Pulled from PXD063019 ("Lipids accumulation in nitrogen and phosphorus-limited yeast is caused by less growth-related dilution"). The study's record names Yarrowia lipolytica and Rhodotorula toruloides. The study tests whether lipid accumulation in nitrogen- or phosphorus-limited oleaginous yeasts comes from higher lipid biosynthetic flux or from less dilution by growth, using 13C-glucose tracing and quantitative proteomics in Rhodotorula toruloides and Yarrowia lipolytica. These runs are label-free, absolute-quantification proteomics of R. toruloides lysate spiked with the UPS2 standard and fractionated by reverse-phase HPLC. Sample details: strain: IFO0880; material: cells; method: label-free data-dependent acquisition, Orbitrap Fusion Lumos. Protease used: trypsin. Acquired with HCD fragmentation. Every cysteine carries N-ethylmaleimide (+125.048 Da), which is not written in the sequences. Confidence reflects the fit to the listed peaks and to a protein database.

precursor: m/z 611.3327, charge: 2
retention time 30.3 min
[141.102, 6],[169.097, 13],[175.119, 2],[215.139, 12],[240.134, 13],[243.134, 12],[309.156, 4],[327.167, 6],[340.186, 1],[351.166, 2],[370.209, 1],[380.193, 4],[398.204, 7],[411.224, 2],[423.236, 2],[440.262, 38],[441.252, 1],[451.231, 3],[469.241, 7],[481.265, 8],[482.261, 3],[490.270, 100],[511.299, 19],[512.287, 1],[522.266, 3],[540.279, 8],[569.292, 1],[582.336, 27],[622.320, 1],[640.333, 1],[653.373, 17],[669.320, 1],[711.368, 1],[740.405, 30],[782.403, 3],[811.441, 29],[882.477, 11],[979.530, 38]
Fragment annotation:
m/z 175.119: y1 +R
m/z 440.262: y4 +PPA
m/z 511.299: y5 +A
m/z 582.336: y6 +A
m/z 653.373: y7 +A
m/z 740.405: y8 +S
m/z 811.441: y9 +A
m/z 882.477: y10 +A
m/z 979.530: y11 +P
m/z 490.270: y11++
m/z 243.134: b2 +LE
m/z 340.186: b3 +P
m/z 411.224: b4 +A
m/z 482.261: b5 +A
m/z 569.292: b6 +S
m/z 640.333: b7 +A
m/z 711.368: b8 +A
m/z 782.403: b9 +A
m/z 423.236: y4-NH3
m/z 481.265: y11-H2O++
m/z 622.320: b7-H2O
m/z 215.139: a2
m/z 141.102: internal-PA-CO
m/z 169.097: internal-PA
m/z 240.134: internal-PAA
m/z 327.167: internal-PAAS
m/z 398.204: internal-PAASA
m/z 469.241: internal-PAASAA
Rank 1: LEPAASAAAPPAR
Estimated probability: 99%
PTMs: none | Intensity explained: 94% | Bond coverage: 9 of 12 | Stretches of unproven order: L1-E2, P10-A12